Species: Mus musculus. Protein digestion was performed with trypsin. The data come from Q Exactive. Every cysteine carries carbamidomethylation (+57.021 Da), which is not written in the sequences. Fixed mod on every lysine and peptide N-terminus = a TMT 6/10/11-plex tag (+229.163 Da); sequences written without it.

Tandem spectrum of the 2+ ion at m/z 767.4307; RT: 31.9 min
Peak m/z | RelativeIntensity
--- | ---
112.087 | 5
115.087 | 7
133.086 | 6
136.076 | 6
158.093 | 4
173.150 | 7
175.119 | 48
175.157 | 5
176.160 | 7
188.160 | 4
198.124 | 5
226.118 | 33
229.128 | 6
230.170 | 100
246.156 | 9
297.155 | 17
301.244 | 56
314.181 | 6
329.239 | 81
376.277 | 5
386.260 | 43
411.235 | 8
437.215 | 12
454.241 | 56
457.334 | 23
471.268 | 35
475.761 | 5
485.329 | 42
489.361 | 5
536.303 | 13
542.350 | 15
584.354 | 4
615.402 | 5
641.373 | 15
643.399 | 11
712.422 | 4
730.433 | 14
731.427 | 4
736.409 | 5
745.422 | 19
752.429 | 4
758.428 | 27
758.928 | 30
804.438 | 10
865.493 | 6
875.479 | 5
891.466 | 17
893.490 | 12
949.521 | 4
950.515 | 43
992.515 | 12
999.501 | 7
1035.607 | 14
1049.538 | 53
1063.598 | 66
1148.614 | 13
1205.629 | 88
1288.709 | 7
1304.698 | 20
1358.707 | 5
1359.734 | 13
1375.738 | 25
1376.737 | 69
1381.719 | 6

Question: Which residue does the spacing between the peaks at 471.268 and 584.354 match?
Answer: The spacing comes out at 113.086. That corresponds to leucine or isoleucine (L/I), residue mass 113.084.

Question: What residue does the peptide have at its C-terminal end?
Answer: Residue: arginine (R).

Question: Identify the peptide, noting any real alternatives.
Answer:
1. VGVGTSYGLPQAR [0.99]

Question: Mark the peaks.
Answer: y1 +R 175.12, y2 +A 246.16, y4 +PQ 471.27, y5 +L 584.35, y6 +G 641.37, y7 +Y 804.44, y8 +S 891.47, y9 +T 992.52, y10 +G 1049.54, y11 +V 1148.61, y12 +G 1205.63, b1 +V 329.24, b2 +G 386.26, b3 +V 485.33, b4 +G 542.35, b5 +T 643.40, b6 +S 730.43, b7 +Y 893.49, b8 +G 950.52, b9 +L 1063.60, b11 +PQ 1288.71, y1-NH3 158.09, y2-NH3 229.13, y4-NH3 454.24, b6-H2O 712.42, b7-H2O 875.48, a1 301.24, a3 457.33, a5 615.40, a7 865.49, a9 1035.61, precursor-H2O²⁺ 758.43, PQ-CO internal 198.12, PQ internal 226.12, PQA internal 297.16, immonium R-NH3 112.09, immonium Y 136.08, whole tag 230.17, precursor-H2O²⁺ isotope 758.93

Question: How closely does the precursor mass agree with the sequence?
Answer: Error in ppm: -3.0 (calculated m/z 767.4330).

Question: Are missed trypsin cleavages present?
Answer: There are none.